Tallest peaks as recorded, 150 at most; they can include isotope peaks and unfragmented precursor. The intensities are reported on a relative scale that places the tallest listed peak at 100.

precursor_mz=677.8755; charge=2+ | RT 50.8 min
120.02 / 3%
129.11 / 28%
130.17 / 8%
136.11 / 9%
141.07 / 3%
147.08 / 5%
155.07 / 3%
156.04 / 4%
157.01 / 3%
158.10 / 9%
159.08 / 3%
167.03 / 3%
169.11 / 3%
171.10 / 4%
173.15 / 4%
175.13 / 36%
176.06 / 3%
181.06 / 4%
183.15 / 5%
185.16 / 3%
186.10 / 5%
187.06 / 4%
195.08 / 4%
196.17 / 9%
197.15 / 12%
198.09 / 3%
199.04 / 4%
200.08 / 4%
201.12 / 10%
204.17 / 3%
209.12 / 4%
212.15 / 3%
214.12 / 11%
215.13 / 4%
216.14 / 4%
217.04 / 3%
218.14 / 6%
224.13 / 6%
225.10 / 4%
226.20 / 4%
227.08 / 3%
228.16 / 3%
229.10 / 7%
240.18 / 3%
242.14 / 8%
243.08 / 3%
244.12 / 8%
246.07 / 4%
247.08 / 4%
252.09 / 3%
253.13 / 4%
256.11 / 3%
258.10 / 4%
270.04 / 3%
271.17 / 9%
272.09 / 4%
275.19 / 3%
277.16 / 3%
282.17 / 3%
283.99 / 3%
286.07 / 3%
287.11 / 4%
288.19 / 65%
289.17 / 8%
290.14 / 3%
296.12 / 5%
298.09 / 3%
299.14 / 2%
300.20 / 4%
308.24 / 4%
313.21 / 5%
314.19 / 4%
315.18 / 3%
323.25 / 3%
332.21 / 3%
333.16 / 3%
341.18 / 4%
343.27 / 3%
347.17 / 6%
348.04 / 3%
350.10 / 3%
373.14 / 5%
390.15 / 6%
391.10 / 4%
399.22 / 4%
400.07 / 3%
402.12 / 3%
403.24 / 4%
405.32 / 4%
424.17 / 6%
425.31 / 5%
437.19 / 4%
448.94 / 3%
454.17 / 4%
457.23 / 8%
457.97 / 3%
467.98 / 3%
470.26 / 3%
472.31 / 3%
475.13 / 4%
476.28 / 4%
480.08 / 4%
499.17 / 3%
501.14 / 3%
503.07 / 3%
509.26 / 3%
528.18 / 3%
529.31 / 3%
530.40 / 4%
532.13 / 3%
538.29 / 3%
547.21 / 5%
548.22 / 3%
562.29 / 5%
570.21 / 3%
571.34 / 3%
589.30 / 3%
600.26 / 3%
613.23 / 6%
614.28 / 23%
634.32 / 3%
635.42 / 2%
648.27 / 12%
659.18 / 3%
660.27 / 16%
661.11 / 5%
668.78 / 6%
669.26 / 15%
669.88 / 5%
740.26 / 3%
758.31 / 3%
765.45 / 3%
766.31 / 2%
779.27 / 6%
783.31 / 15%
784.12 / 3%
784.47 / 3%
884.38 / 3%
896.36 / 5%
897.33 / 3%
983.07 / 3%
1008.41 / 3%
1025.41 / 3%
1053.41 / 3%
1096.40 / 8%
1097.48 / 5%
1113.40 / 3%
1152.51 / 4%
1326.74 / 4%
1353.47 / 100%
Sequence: QLAELPRAETAR
Chance of being right: 99%
Mods: none
Calculated mass: 1353.7365 Da
Explained intensity: 18%
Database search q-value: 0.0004
Protein: Histidinol dehydrogenase (hisD, Q8X8T3)
Residues: 288-299
Observed mass: 1353.736 Da
Fragment annotation: 158.10 y1-NH3, 175.13 y1, 214.12 a2, 224.13 b2-H2O, 242.14 b2, 246.07 y2, 296.12 b3-NH3, 313.21 b3, 347.17 y3, 424.17 b4-H2O, 457.23 y8++, 476.28 y4, 538.29 b5-NH3, 547.21 y5, 614.28 y11++, 634.32 b6-H2O, 783.31 y7-NH3, 784.12 y7-NH3 M+1

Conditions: In terms of species, the sample is from Escherichia coli. The sample: material: cells. Cleaved with trypsin. The mass spectrometer was Orbitrap Fusion Lumos. Fragments were measured at unit resolution, so match them within 0.5 m/z.